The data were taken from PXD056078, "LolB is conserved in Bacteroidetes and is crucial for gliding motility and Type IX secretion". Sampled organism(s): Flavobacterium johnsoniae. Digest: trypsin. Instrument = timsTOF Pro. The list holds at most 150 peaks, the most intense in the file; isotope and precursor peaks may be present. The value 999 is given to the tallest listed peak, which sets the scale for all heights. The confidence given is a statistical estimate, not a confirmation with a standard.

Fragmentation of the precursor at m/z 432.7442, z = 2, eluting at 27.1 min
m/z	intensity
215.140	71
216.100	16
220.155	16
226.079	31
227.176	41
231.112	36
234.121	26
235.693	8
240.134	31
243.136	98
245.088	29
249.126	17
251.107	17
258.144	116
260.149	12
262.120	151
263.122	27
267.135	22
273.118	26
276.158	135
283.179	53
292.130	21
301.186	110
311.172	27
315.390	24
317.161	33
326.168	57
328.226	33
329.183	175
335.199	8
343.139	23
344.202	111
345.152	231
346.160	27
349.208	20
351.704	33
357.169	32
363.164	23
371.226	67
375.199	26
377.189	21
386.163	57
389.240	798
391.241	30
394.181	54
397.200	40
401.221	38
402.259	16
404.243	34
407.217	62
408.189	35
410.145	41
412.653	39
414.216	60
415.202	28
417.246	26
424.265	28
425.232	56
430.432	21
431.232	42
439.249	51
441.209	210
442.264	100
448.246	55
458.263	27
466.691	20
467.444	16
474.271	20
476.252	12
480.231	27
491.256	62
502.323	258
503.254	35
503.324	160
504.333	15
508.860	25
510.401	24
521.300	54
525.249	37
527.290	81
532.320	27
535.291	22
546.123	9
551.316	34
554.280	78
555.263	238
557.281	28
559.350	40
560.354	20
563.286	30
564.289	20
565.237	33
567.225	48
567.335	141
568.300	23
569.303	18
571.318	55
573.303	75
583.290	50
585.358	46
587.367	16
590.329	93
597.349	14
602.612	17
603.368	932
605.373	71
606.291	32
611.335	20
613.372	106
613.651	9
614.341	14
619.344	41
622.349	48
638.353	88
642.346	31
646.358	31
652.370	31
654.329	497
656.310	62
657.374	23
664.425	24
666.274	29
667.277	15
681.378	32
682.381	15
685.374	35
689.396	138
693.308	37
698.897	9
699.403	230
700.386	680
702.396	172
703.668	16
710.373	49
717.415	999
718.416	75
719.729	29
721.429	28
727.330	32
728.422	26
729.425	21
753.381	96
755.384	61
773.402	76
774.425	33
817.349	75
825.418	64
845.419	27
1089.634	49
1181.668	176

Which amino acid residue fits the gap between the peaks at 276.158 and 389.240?
Between the peaks lies a gap of 113.082, matching leucine or isoleucine (L/I), for which the residue mass is 113.084.

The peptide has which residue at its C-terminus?
K, lysine.

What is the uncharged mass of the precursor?
863.474 Da, calculated as (m/z − 1.00728) × 2.

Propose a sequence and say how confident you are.
FNTLLEK
Conf.: confident

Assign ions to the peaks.
- internal-TL, 215.140
- internal-NT, 216.100
- internal-LL, 227.176
- a2, 234.121
- internal-LE, 243.136
- b2-17, 245.088
- y2-18, 258.144
- b2, 262.120
- b2 M+1, 263.122
- y2, 276.158
- internal-NTL-18, 311.172
- internal-TLL, 328.226
- internal-NTL, 329.183
- b3-18, 345.152
- b3, 363.164
- y3-18, 371.226
- y3, 389.240
- internal-NTLL, 442.264
- b4, 476.252
- y4, 502.323
- y4 M+1, 503.324
- b5-18, 571.318
- y5-18, 585.358
- y5, 603.368
- y6-18, 699.403
- y6-17, 700.386
- y6, 717.415
- y6 M+1, 718.416